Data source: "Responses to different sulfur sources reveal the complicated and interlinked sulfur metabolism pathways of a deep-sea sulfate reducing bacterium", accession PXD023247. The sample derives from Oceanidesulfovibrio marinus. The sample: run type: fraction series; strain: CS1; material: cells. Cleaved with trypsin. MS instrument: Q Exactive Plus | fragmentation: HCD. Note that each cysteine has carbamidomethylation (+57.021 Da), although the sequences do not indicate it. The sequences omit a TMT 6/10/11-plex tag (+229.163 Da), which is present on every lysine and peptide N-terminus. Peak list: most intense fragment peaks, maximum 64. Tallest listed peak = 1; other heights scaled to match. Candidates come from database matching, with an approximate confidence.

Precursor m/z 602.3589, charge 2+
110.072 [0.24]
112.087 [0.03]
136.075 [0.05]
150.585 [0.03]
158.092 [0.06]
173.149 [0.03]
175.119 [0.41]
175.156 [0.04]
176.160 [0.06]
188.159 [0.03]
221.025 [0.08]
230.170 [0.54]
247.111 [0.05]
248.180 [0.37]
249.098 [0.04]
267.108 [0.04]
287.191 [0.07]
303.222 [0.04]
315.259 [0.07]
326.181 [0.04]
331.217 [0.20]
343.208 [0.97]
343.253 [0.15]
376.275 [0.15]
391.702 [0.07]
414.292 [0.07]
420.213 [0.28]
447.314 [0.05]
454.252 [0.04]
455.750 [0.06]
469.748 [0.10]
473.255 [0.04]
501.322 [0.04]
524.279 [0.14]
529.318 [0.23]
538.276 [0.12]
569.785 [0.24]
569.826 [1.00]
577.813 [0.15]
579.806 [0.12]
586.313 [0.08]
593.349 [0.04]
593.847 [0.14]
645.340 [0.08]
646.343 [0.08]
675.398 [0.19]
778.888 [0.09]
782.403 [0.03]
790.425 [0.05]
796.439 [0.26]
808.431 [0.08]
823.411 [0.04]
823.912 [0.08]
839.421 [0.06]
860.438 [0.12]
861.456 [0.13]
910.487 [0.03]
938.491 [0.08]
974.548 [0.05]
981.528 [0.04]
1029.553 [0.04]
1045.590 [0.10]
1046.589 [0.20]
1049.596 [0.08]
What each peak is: 376.275 is y_1 +K | 447.314 is y_2 +A | 675.398 is y_4 +NN | 790.425 is y_5 +D | 861.456 is y_6 +A | 343.253 is b_1 +L | 414.292 is b_2 +A | 529.318 is b_3 +D | 315.259 is a_1 | 501.322 is a_3 | 593.349 is precursor-H2O(2+) | 593.847 is precursor-NH3(2+) | 230.170 is intact tag
Candidates:
- LADNNAK, fairly confident, 90%
Monoisotopic mass: 1202.7025 Da; Intensity explained: 21%; Bonds covered: 5 of 6; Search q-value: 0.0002; Observed mass: 1202.703 Da